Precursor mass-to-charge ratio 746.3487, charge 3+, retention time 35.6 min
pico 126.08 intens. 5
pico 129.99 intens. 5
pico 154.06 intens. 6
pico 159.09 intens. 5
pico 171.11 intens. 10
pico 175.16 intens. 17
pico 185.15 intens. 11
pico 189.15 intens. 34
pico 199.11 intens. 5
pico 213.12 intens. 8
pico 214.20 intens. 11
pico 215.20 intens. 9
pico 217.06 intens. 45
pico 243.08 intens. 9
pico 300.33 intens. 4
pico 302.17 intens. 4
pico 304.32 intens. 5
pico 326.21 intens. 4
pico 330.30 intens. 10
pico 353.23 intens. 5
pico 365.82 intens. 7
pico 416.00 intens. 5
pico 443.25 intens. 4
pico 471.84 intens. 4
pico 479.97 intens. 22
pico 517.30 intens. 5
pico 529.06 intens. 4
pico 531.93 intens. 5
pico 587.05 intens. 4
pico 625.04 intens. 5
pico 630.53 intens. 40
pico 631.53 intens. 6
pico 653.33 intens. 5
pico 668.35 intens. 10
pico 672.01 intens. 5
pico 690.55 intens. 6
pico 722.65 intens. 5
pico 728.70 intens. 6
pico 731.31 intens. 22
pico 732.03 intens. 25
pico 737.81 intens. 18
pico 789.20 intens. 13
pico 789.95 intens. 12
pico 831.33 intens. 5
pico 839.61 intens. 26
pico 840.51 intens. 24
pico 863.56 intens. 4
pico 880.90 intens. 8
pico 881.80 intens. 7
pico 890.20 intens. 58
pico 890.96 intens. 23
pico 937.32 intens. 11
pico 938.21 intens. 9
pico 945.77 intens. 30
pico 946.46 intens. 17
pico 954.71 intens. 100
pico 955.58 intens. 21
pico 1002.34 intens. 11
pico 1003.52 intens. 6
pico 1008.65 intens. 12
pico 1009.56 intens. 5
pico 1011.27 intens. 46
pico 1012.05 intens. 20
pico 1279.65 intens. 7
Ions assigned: 175.16 -> y1 +R | 304.32 -> y2 +E | 479.97 -> y7²⁺ | 630.53 -> y9²⁺ +WD | 731.31 -> y11²⁺ +SD | 789.20 -> y12²⁺ +D | 839.61 -> y13²⁺ +T | 890.20 -> y14²⁺ +T | 954.71 -> y15²⁺ +E | 1011.27 -> y16²⁺ +I | 217.06 -> b2 +SE | 330.30 -> b3 +I | 863.56 -> b8 | 1279.65 -> b11 +DWD | 880.90 -> y14-H2O²⁺ | 199.11 -> b2-H2O | 189.15 -> a2 | 302.17 -> a3 | 159.09 -> immonium W
Call: SEIETTDSDWDREKLQER, 0.99
Theoretical neutral mass: 2236.0244 Da
Error: -0.1 ppm
Matched intensity: 52%
Cleavages seen: 11 of 17
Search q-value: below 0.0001
Measured neutral mass: 2236.024 Da

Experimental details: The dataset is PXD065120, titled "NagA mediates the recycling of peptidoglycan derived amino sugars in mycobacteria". The sample was prepared from Mycolicibacterium smegmatis. Recorded for this sample: material: whole cells; medium: Middlebrook 7H9; time: mid-exponential phase (OD600 0.8); genotype: wild type. Proteolysis: trypsin. Instrument | Orbitrap Fusion. MS2 resolution: low (0.5 m/z tolerance).